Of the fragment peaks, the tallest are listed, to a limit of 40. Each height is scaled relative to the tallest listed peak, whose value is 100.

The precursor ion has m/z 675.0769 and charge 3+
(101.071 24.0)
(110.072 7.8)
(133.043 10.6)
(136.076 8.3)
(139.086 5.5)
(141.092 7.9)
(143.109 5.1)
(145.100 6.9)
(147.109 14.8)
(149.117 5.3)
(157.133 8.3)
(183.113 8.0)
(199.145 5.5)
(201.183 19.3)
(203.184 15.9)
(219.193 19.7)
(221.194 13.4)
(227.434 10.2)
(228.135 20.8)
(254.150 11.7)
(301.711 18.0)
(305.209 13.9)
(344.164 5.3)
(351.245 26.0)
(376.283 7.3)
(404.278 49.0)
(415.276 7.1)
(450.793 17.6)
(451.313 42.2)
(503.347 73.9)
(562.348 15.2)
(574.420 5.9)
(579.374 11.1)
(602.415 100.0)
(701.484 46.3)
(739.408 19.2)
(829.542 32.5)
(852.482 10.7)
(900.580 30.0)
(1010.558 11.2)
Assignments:
602.42: b3+
503.35: b2+
404.28: b1+
701.48: b4+
451.31: y1+
829.54: b5+
900.58: b6+
101.07: immonium Q
228.14: int. VQ
739.41: y3+
562.35: y2-NH3+
305.21: whole tag
1010.56: y6+
579.37: y2+
852.48: y4+
133.04: immonium C(cam)
376.28: a1+
574.42: a3+
199.15: int. VV
Call: [+304.2054]-VVVVQAISALC[+57.0215]QK[+304.2054] (secure, 99%)
Modifications: an iTRAQ 8-plex tag on the N-terminus, carbamidomethylation on C11 and an iTRAQ 8-plex tag on K13 | Chemical formula: C76[13C]14H159N23[15N]2O24S | Theoretical neutral mass: 2022.2121 Da

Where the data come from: Taxon: Capra hircus. Sample details: strain: Anhui white goat; material: ovary; itraq mix: prepubertal and pubertal ovaries. The enzyme used for digestion was trypsin. Acquisition instrument: Q Exactive HF.